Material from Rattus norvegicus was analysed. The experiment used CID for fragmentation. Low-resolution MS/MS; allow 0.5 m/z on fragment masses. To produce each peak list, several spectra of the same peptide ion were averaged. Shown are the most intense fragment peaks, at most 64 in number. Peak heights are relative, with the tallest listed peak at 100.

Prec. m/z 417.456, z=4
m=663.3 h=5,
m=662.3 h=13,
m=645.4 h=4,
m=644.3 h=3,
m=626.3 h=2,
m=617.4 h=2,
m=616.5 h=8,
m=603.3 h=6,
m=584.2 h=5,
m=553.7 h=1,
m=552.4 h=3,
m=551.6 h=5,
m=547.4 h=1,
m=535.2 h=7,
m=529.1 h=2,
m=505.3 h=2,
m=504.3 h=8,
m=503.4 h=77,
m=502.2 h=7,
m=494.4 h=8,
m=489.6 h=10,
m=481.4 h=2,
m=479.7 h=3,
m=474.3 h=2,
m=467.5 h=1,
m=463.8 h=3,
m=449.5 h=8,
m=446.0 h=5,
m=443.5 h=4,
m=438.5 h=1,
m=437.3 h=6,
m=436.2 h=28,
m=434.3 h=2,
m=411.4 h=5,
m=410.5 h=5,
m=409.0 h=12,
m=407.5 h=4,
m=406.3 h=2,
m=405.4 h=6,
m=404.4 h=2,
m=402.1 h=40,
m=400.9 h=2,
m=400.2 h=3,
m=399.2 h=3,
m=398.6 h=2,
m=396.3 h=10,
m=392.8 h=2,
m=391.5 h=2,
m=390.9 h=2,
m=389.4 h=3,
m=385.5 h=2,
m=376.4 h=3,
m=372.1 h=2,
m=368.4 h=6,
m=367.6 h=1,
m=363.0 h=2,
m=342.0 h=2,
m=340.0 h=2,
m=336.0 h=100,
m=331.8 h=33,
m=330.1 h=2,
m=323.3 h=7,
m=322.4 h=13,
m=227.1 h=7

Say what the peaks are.
| m/z | ion |
|---|---|
| 331.8 | b6++ |
| 436.2 | b4 |
| 437.3 | b4 isotope |
| 489.6 | b9++ |
| 503.4 | y9++ |
| 616.5 | y11++ |
| 644.3 | b6-H2O |
| 662.3 | b6 |
| 663.3 | b6 isotope |

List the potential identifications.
{"GHQLEPDLSEEVSAR": "probable"}